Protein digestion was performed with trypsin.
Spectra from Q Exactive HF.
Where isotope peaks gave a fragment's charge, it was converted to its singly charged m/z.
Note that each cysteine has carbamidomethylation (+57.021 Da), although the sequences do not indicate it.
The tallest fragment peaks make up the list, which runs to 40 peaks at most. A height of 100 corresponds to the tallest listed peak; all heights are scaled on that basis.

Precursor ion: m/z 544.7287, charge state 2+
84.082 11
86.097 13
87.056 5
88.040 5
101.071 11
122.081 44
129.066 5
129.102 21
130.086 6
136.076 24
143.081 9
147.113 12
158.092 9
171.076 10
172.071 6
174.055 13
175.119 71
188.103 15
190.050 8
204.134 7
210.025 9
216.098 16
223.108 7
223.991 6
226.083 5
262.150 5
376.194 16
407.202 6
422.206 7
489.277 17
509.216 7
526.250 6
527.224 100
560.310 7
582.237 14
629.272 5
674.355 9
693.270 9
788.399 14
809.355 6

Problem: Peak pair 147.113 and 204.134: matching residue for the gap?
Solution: The two peaks differ by 57.021; this matches glycine (G), residue mass 57.021.

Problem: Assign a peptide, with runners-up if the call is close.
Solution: NTYQCAM[Oxidation]GK
Assignment confidence: near certain

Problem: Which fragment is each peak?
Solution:
ion	m/z
y(1) +K	147.113
y(2) +G	204.134
y(4) +AM[Oxidation]	422.206
y(5) +C	582.237
b(2) +NT	216.098
y(1)-H2O	129.102
y(1)-NH3	130.086
y(6)-NH3	693.270
y(7)-CH4SO	809.355
a(1)	87.056
a(2)	188.103
imm(K-NH3)	84.082
imm(Q)	101.071
imm(Y)	136.076

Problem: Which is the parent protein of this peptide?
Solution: DNA-directed RNA polymerase III subunit RPC2 (RET1, P22276, Saccharomyces cerevisiae), residues 699 to 707 (shared; other genes: 1).